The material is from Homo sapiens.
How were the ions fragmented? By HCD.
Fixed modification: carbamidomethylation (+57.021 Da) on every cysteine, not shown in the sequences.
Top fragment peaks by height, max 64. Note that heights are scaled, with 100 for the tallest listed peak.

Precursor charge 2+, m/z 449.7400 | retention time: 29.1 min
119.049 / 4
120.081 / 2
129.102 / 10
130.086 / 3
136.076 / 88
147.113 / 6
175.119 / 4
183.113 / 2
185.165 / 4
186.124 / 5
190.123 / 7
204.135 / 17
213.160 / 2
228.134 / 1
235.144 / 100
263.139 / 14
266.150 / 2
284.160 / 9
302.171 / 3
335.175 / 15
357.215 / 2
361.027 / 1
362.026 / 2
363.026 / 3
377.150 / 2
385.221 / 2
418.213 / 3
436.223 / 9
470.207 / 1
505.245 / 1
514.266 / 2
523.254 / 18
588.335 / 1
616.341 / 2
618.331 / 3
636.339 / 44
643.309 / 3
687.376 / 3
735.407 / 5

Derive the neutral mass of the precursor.
Evaluating 2 × (m/z − 1.00728) gives 897.465 Da.

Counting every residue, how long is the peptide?
Its length is 8 residues.

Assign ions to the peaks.
y1-18 129.102 | y1-17 130.086 | Imm-Y 136.076 | y1 147.113 | int(VI-28) 185.165 | y2-18 186.124 | y2 204.135 | int(VI) 213.160 | a2 235.144 | b2 263.139 | int(IST-18) 284.160 | int(IST) 302.171 | y3 335.175 | int(STMG) 377.150 | y4-18 418.213 | y4 436.223 | y5-18 505.245 | y5 523.254 | y6-18 618.331 | y6 636.339 | y7 735.407

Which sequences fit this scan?
YVISTMGK 0.99

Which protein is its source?
T-complex protein 11-like protein 2 (TCP11L2, Q8N4U5), residues 181 to 188.

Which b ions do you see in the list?
b2.